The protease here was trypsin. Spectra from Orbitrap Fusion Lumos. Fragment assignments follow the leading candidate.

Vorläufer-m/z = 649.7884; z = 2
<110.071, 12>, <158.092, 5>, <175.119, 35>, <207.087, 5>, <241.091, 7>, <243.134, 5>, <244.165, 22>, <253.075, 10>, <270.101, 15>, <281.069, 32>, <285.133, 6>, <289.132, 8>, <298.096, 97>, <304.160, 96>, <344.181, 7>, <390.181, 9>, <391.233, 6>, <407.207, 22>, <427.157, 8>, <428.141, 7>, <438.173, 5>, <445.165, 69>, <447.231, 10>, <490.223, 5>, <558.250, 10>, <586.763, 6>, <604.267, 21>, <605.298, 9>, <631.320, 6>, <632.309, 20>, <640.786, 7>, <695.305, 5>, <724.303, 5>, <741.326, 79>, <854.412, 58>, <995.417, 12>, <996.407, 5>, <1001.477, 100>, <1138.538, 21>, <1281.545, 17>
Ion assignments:
y1	175.119
y2	304.160
y4	490.223
y5	604.267
y6	741.326
y7	854.412
y8	1001.477
y9	1138.538
b2	298.096
b3	445.165
b4	558.250
b5	695.305
b8	995.417
y1-NH3	158.092
y6-NH3	724.303
b3-H2O	427.157
a2	270.101
precursor-H2O++	640.786
internal-HF	285.133
internal-HNAD	438.173
immonium H	110.071
First choice: C[+57.0215]HFIHNADER
Assignment confidence: high, 99%
Competing matches: none
PTMs: carbamidomethylation on C1; Calculated mass: 1297.5622 Da; Precursor error: +0.0 ppm; Matched intensity: 76%; Bond coverage: 8 of 9; Measured neutral mass: 1297.562 Da; Order not fixed by the main ion series: A7-D8